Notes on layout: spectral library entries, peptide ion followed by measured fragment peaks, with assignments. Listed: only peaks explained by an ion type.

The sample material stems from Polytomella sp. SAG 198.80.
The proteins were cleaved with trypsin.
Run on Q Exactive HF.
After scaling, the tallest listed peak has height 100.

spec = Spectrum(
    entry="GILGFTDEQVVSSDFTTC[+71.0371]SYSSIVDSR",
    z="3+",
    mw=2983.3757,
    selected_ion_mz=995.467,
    peak_list=[(120.081, 2, "imm. F"), (143.118, 1, "a2"), (171.113, 1, "b2"), (175.119, 1, "y1"), (258.110, 1, "internal EQ"), (262.151, 19, "y2"), (272.087, 1, "internal SSD-H2O"), (290.098, 2, "internal SSD"), (341.217, 1, "b4"), (373.136, 2, "internal DEQ"), (377.177, 9, "y3"), (437.167, 1, "internal SSDF"), (460.294, 4, "a5"), (472.203, 3, "internal DEQV"), (474.181, 3, "internal TDEQ"), (476.246, 12, "y4"), (488.288, 1, "b5"), (561.342, 1, "a6"), (589.331, 10, "b6"), (676.363, 22, "y6"), (763.393, 62, "y7"), (815.384, 4, "b8-H2O"), (833.396, 5, "b8"), (926.456, 62, "y8"), (961.459, 18, "b9"), (1013.490, 100, "y9"), (1042.509, 12, "b10-H2O"), (1060.531, 26, "b10"), (1159.594, 23, "b11"), (1187.533, 72, "y10"), (1288.583, 58, "y11"), (1389.636, 41, "y12")]
)
Reliability: probable, 90%